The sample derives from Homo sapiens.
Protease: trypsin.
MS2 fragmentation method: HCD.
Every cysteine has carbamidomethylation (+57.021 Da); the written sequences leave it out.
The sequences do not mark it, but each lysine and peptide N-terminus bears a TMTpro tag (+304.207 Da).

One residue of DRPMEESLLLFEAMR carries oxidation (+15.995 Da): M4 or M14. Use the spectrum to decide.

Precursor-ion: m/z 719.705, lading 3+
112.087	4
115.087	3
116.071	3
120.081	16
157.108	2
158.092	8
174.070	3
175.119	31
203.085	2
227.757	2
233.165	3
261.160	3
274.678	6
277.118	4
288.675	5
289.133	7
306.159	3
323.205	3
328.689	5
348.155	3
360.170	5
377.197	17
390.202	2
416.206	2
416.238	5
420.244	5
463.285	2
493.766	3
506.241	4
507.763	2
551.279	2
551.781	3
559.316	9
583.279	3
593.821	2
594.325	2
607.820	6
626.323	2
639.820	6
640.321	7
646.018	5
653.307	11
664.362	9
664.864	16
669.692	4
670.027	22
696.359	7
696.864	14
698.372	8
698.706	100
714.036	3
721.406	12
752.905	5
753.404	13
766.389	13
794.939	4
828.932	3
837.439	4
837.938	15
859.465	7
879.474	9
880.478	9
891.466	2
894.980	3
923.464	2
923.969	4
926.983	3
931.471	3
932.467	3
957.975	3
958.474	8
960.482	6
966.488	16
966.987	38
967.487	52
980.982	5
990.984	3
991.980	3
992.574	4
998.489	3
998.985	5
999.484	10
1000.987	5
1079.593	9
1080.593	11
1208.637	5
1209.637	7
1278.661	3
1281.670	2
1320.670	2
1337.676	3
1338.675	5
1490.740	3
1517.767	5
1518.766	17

M4 is the modified position, so the peptide reads DRPM(+15.99)EESLLLFEAMR. The modification must be on M4, not on M14, to fit y3 at 377.197, y5 at 653.307 and y6 at 766.389.

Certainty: 99%
Assignments: 175.119 (y1); 306.159 (y2); 377.197 (y3); 506.241 (y4); 653.307 (y5); 766.389 (y6); 879.474 (y7); 1079.593 (y9); 1208.637 (y10); 1337.676 (y11); 420.244 (b1); 288.675 (b2++); 583.279 (b7++); 639.820 (b8++); 696.359 (b9++); 752.905 (b10++); 157.108 (y1-H2O); 158.092 (y1-NH3); 289.133 (y2-NH3); 360.170 (y3-NH3); 1517.767 (y13-CH4SO); 559.316 (b2-NH3); 328.689 (b3-NH3++); 931.471 (b5-H2O); 698.372 (precursor-CH4SO+++); 714.036 (precursor-NH3+++); 348.155 (internal-FEA); 390.202 (internal-LFE); 112.087 (imm. R-NH3); 120.081 (imm. F); 640.321 (b8++ 13C); 880.478 (y7 13C); 932.467 (b5-H2O 13C); 1080.593 (y9 13C)